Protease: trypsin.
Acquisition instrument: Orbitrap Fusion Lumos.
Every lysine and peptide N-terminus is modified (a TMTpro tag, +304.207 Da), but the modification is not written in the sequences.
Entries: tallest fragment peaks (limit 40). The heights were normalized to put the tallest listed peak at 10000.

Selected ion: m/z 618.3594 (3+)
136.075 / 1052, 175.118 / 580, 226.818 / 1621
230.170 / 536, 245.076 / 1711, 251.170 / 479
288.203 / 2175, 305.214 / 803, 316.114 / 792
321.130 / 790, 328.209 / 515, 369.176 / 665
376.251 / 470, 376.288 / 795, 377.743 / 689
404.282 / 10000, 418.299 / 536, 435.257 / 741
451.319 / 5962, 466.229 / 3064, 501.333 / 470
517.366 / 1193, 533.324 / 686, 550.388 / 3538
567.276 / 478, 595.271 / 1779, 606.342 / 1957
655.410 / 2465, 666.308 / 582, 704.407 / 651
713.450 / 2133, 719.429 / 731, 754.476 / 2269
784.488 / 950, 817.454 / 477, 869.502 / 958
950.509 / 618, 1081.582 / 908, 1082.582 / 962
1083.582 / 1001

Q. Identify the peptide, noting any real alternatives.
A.
  VPPGVDEAAYVK [99%]

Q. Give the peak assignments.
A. 404.282 -> b1 | 451.319 -> y1 | 550.388 -> y2 | 466.229 -> int(PPGVD) | 655.410 -> b4 | 754.476 -> b5 | 713.450 -> y3 | 595.271 -> int(PPGVDE) | 245.076 -> int(DE) | 136.075 -> imm(Y) | 1083.582 -> y7-H2O 2nd isotope | 1082.582 -> y7-H2O isotope | 869.502 -> b6 | 784.488 -> y4 | 1081.582 -> y7-H2O | 305.214 -> tag ion | 376.288 -> a1 | 316.114 -> int(DEA) | 369.176 -> int(PGVD) | 501.333 -> b2

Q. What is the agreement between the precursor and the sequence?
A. Computed m/z 618.3603, giving -1.5 ppm error.

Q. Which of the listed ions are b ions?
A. b1, b2, b4, b5 and b6.

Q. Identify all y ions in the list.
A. y1, y2, y3 and y4.

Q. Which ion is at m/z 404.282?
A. m/z 404.282 corresponds to b1, i.e. the first residue (V), charge 1+.